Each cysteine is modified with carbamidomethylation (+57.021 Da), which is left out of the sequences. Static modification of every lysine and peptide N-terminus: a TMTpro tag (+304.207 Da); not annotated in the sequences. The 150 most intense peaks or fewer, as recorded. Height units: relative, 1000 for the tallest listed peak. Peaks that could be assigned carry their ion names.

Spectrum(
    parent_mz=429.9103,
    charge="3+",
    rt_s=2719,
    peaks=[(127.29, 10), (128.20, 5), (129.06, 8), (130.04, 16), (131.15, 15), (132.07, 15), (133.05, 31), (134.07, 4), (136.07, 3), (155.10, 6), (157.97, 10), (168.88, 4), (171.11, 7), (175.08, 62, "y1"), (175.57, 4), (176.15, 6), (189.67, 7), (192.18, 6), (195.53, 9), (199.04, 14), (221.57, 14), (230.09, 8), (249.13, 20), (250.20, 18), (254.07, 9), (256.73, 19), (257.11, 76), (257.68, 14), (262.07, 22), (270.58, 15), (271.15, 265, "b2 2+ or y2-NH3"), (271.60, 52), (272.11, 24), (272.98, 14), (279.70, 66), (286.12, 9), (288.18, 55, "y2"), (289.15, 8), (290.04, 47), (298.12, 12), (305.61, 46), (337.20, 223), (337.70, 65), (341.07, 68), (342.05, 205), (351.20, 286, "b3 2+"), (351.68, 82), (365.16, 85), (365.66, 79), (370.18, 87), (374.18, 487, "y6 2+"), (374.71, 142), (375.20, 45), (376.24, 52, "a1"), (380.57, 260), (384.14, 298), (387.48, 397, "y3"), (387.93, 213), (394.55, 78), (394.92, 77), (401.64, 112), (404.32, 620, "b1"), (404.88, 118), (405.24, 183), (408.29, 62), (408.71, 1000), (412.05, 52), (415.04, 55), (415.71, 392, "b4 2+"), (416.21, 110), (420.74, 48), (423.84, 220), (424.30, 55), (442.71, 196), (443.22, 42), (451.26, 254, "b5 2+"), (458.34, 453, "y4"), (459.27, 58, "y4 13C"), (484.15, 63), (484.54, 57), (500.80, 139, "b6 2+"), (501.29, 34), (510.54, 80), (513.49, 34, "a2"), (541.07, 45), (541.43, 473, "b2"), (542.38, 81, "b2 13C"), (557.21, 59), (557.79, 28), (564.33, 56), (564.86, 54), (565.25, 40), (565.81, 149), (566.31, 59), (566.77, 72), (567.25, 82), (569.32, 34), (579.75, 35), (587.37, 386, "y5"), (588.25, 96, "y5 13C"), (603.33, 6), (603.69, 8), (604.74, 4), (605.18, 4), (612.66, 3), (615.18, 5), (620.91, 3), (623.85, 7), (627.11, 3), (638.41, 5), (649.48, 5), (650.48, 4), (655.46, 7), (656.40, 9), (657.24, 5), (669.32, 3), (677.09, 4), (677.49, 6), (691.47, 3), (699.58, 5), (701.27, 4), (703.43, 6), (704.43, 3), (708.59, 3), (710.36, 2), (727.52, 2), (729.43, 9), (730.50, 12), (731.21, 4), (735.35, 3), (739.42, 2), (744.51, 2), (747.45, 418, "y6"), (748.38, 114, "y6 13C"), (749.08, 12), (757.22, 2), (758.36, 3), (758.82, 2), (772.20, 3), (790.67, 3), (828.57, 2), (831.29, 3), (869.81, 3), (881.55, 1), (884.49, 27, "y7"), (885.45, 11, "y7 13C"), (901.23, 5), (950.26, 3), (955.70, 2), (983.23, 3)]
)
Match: VHCEAVLR (secure)
Modifications: only the fixed ones
Formula: C49[13C]7H95N15[15N]2O15S
Calculated mass: 1286.7090 Da
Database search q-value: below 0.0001
Precursor neutral mass: 1286.709 Da
Order taken from the database: none

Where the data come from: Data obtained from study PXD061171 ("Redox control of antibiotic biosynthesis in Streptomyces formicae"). Sample from Streptomyces formicae. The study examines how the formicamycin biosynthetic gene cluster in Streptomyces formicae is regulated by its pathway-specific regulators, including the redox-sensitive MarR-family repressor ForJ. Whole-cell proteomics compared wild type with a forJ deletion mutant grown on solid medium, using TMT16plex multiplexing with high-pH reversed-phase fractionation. Digestion was done with trypsin. The fragmentation method was CID, and the measurements were made on Orbitrap Eclipse. Fragment m/z values are accurate only to about 0.5.